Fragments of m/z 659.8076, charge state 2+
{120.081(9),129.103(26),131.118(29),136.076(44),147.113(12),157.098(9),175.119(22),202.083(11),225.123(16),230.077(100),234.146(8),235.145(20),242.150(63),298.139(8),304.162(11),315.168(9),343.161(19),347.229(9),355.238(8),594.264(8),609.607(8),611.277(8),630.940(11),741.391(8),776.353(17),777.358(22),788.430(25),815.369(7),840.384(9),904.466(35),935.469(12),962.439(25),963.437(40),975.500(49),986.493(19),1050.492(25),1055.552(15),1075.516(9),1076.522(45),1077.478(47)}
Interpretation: IQDFNDTFYR
Confidence: fairly high, 90%
Modifications: none
Chemical formula: C60H83N15O19
Explained intensity: 22%
From protein: NEDD8-activating enzyme E1 catalytic subunit (UBA3, Q8TBC4)
Stretches of unproven order: I1-Q2, N5-Y9
Fragment matches:
{120.081(9) Imm-F,129.103(26) ?,131.118(29) ?,136.076(44) Imm-Y,147.113(12) ?,157.098(9) ?,175.119(22) y1,202.083(11) ?,225.123(16) b2-NH3,230.077(100) ?,234.146(8) ?,235.145(20) ?,242.150(63) b2,298.139(8) ?,304.162(11) ?,315.168(9) ?,343.161(19) ?,347.229(9) ?,355.238(8) ?,594.264(8) y9-H2O 2+,609.607(8) ?,611.277(8) ?,630.940(11) ?,741.391(8) ?,776.353(17) ?,777.358(22) ?,788.430(25) ?,815.369(7) y6,840.384(9) ?,904.466(35) ?,935.469(12) ?,962.439(25) y7,963.437(40) ?,975.500(49) ?,986.493(19) ?,1050.492(25) ?,1055.552(15) ?,1075.516(9) ?,1076.522(45) ?,1077.478(47) ?}

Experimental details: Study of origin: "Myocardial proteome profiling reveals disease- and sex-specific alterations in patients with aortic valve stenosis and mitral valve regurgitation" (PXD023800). Sampled organism(s): Homo sapiens. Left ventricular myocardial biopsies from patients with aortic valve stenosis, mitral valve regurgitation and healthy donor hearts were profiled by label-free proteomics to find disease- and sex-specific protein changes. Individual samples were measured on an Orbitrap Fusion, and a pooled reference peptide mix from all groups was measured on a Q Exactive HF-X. Conditions of this sample: run type: pooled QC; method: Q Exactive HF-X, label-free data-dependent acquisition, unfractionated. The sample was digested using trypsin. MS/MS fragmentation: HCD.